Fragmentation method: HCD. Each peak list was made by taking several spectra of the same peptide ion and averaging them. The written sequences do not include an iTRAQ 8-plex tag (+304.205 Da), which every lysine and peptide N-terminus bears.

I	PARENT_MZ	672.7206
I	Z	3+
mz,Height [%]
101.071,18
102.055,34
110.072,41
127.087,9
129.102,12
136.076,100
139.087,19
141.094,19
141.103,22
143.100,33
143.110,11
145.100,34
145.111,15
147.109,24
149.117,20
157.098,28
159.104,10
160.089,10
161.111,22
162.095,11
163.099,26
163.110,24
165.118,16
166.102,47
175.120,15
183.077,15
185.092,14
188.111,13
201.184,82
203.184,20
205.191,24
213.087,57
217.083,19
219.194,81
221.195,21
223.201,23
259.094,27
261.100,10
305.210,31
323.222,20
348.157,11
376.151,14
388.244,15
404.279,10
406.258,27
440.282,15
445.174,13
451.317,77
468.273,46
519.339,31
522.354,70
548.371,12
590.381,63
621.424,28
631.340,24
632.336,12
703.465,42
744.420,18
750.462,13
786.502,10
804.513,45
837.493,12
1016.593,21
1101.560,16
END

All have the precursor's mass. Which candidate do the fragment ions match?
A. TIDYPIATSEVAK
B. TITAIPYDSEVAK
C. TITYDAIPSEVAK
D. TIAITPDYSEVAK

It's D: TIAITPDYSEVAK. Ion types: b and y; matched: 7 for A, 8 for B, 7 for C and 11 for D.

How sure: 99%
Fragment ions: 136.076: immonium Y, 451.317: y1, 522.354: y2, 590.381: b3, 804.513: b5, 703.465: b4, 102.055: immonium E, 519.339: b2, 305.210: tag ion, 621.424: y3, 406.258: b1, 1016.593: b7, 376.151: internal PDY, 750.462: y4, 837.493: y5, 786.502: b5-H2O